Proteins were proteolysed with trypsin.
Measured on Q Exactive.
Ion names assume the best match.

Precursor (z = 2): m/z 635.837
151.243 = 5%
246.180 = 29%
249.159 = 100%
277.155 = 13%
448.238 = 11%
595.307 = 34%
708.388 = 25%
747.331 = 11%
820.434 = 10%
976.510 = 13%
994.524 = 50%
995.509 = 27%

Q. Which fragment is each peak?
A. 246.180 is y2, 448.238 is y4, 595.307 is y5, 708.388 is y6, 994.524 is y9, 277.155 is b2, 976.510 is y9-H2O, 249.159 is a2

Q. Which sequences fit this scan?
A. LYGTQLFSDVK - 0.99

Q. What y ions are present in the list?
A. y2, y4, y5, y6 and y9.

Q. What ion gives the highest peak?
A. m/z 249.159 = a2; the first 2 residues (LY), charge 1+, minus CO.